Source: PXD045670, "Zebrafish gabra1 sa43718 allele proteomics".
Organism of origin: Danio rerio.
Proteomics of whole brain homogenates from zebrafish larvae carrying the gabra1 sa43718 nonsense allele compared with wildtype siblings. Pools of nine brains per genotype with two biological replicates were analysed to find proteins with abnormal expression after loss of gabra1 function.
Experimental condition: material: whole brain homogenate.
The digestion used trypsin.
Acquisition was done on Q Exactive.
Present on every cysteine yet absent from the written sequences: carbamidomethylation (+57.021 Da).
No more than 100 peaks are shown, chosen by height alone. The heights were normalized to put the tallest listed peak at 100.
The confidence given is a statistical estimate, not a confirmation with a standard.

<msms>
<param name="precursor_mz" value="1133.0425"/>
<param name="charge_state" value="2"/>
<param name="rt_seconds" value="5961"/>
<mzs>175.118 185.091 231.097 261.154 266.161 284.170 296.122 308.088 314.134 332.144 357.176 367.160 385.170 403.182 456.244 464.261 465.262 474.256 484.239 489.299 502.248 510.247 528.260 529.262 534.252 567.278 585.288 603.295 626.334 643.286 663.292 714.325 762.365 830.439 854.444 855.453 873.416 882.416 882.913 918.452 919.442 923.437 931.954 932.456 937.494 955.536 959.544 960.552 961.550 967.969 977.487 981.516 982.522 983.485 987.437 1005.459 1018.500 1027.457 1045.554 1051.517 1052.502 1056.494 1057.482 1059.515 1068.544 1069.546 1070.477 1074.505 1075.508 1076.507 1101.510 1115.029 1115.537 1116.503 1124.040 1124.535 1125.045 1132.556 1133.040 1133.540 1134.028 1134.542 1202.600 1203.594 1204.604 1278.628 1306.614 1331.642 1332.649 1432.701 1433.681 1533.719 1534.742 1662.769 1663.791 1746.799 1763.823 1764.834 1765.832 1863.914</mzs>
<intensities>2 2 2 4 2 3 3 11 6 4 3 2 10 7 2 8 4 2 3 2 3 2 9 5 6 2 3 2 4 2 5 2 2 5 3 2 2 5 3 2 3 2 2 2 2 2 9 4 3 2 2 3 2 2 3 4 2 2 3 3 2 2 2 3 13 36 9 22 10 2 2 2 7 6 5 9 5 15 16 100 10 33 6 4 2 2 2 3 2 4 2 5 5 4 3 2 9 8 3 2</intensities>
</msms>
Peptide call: ETTAVTETTEKPSQVEGSENK
Probability: 0.99
Chemical formula: C92H153N25O41
Calculated monoisotopic mass: 2264.0656 Da
Mass error: +2.1 ppm
Neutral mass: 2264.070 Da
Order taken from the database: E1-T2, P12-Q14, G17-E19, N20-K21
Interpreted peaks: internal-PS = 185.091; b2 = 231.097; y2 = 261.154; b3-H2O = 314.134; b3 = 332.144; internal-QVE = 357.176; b4-H2O = 385.170; b4 = 403.182; internal-TEKP = 456.244; a5 = 474.256; b5-H2O = 484.239; b5 = 502.248; y5 = 534.252; b6-H2O = 585.288; b6 = 603.295; y6 = 663.292; b7-H2O = 714.325; y7 = 762.365; y16-H2O++ = 873.416; y16++ = 882.416; y16++ M+1 = 882.913; y17-NH3++ = 923.437; y17++ = 931.954; y17++ M+1 = 932.456; y10-H2O = 1056.494; y10-NH3 = 1057.482; y20-H2O++ = 1059.515; y10 = 1074.505; y10 M+1 = 1075.508; y10 M+2 = 1076.507; precursor-H2O++ = 1124.040; precursor-NH3++ = 1124.535; precursor-NH3++ M+1 = 1125.045; precursor++ = 1133.040; y11 = 1202.600; y11 M+1 = 1203.594; y11 M+2 = 1204.604; y12 = 1331.642; y12 M+1 = 1332.649; y13 = 1432.701; y14 = 1533.719; y15 = 1662.769; y16-NH3 = 1746.799; y16 = 1763.823; y16 M+1 = 1764.834; y16 M+2 = 1765.832